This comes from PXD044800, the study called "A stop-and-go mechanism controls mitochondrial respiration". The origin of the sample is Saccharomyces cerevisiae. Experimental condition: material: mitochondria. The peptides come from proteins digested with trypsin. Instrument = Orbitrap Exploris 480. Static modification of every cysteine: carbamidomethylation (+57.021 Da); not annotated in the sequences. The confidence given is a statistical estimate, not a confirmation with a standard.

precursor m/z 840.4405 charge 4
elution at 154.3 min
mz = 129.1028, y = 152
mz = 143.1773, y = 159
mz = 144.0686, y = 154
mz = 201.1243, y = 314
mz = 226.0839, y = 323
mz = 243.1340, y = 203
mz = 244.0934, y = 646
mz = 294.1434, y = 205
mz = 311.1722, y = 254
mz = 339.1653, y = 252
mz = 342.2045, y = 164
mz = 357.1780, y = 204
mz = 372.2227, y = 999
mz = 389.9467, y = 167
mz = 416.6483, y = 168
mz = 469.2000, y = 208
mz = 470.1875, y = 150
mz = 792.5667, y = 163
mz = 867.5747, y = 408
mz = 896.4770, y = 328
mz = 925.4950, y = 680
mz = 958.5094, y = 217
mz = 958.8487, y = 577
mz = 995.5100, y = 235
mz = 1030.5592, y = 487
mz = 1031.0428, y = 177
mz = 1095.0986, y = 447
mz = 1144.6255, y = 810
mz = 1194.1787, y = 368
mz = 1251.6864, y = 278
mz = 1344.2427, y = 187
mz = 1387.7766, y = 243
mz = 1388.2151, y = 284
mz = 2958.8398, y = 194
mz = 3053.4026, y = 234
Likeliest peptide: ENLEVSGENVVEADLKRFVDESLLSTLPAGK, probability 0.90
Intensity explained: 69%; Cleavages seen: 10 of 30; Protein match: Cytochrome b-c1 complex subunit 2, mitochondrial (QCR2, P07257); Protein positions: 183-213; Residues whose order the peaks leave open: E1-N2, G7-N9, A13-L27, P28-K31
Peak annotations: 129.1028 [y1-H2O+], 201.1243 [int SL], 226.0839 [b2-H2O+], 243.1340 [int LE], 244.0934 [b2+], 339.1653 [b3-H2O+], 342.2045 [int LEV], 357.1780 [b3+], 372.2227 [y4+], 469.2000 [b4-NH3+], 896.4770 [y25+++], 925.4950 [y26+++], 958.5094 [y27+++], 958.8487 [y27+++ 13C], 1030.5592 [y19++], 1095.0986 [y20++], 1144.6255 [y21++], 1194.1787 [y22++], 1344.2427 [y25++]